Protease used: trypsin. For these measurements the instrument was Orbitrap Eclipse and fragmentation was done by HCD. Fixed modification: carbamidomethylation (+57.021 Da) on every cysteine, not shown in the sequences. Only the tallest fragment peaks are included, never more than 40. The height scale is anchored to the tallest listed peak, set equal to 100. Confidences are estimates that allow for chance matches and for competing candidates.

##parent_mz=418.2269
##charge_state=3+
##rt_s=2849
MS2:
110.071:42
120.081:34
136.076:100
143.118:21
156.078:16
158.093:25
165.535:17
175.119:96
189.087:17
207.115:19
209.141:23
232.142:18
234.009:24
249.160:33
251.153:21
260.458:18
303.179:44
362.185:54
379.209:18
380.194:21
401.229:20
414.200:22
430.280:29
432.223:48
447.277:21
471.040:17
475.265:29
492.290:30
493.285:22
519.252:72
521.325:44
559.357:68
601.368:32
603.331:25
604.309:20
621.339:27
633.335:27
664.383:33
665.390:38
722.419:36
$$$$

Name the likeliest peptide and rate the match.
ELHLQISEAGR
Reliability: secure

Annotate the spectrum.
  175.119 y1
  519.252 y5
  362.185 b3-H2O
  432.223 y4
  303.179 y3
  110.071 H immonium
  475.265 b4-H2O
  621.339 b5
  158.093 y1-NH3
  603.331 b5-H2O
  493.285 b4
  251.153 LH internal
  380.194 b3
  604.309 b5-NH3
  379.209 HLQ internal
  232.142 y2

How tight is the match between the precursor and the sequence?
From the calculated m/z, 418.2263, an error of +1.4 ppm follows.

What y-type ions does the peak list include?
y1, y2, y3, y4 and y5.